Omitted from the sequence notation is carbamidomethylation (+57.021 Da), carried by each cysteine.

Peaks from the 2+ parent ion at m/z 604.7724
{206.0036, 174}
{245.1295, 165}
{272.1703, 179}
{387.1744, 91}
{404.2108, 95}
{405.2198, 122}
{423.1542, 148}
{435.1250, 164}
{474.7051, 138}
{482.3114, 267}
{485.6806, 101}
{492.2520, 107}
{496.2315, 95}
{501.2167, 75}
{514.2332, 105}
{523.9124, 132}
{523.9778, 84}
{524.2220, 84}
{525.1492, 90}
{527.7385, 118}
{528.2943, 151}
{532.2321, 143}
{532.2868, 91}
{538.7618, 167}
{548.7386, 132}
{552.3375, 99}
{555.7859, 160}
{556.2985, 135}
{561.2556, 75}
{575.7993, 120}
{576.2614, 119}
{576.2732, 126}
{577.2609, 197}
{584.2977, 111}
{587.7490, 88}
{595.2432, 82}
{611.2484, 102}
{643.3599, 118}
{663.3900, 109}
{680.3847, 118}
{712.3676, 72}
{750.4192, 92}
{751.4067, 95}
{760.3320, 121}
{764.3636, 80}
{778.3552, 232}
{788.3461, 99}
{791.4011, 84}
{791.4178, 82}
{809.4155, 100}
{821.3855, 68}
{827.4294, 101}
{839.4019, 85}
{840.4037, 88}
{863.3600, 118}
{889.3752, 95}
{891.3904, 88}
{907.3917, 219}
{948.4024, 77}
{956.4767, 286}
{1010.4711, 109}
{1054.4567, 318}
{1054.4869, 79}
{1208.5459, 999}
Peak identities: {"272.1703": "y_2 +PR", "482.3114": "y_4 +PL", "778.3552": "y_6 +ES[Phospho]", "907.3917": "y_7 +E", "1054.4567": "y_8 +F", "527.7385": "y_8^2+", "576.2614": "y_9^2+ +P", "680.3847": "y_6-H3PO4", "760.3320": "y_6-H2O", "809.4155": "y_7-H3PO4", "889.3752": "y_7-H2O", "956.4767": "y_8-H3PO4", "839.4019": "b_8-H3PO4", "555.7859": "precursor-H3PO4^2+", "840.4037": "b_8-H3PO4 M+1"}
Candidate: GPFEES[Phospho]PLPR
Posterior probability: 99%
Other contenders: nothing close
Modifications: phosphorylation on S6 | Molecular formula: C51H78N13O19P | Error: +2.3 ppm | Share of listed intensity explained: 29% | Cleavages seen: 6 of 9 | Taxon: Homo sapiens | Observed mass: 1207.530 Da

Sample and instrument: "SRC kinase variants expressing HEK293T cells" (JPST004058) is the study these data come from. The sample analysed here came from Homo sapiens. Sample details: strain: HEK293T; material: cell lysate; extract: TiO2 phosphopeptide enrichment. The peptides come from proteins digested with trypsin.